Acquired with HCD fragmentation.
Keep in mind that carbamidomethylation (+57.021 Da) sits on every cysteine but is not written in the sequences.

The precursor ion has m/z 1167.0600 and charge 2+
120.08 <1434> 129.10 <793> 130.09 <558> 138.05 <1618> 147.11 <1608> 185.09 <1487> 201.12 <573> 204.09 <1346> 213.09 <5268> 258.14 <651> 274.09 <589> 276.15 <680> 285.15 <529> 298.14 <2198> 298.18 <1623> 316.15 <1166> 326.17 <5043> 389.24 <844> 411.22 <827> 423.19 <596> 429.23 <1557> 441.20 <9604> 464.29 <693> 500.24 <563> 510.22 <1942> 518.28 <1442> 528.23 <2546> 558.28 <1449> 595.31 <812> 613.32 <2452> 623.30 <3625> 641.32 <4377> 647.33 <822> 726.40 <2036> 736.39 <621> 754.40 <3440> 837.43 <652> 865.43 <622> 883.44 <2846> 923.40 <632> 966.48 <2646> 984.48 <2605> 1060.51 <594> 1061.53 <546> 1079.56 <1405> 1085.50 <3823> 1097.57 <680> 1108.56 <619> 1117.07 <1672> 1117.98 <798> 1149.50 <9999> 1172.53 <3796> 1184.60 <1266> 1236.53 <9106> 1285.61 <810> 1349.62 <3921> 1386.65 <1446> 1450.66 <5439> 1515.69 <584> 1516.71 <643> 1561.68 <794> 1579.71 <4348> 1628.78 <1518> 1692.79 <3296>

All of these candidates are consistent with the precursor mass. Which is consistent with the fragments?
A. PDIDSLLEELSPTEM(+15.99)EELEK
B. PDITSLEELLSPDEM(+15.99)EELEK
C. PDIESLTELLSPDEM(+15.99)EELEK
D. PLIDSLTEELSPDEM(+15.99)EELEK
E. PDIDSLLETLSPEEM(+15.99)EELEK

PDIDSLLETLSPEEM(+15.99)EELEK, candidate E.

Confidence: probable
Fragment ions: 129.10 y1-H2O, 130.09 y1-NH3, 147.11 y1, 185.09 a2, 201.12 internal-SL, 213.09 b2, 258.14 y2-H2O, 276.15 y2, 298.14 internal-IDS-H2O, 298.18 a3, 316.15 internal-IDS, 326.17 b3, 389.24 y3, 423.19 b4-H2O, 429.23 internal-IDSL, 441.20 b4, 500.24 a5, 510.22 b5-H2O, 518.28 y4, 528.23 b5, 613.32 a6, 623.30 b6-H2O, 641.32 b6, 647.33 y5, 726.40 a7, 736.39 b7-H2O, 754.40 b7, 865.43 b8-H2O, 883.44 b8, 923.40 y7, 966.48 b9-H2O, 984.48 b9, 1079.56 b10-H2O, 1085.50 y9-CH4SO, 1097.57 b10, 1149.50 y9, 1172.53 y10-CH4SO, 1184.60 b11, 1236.53 y10, 1285.61 y11-CH4SO, 1349.62 y11, 1450.66 y12, 1579.71 y13, 1628.78 y14-CH4SO, 1692.79 y14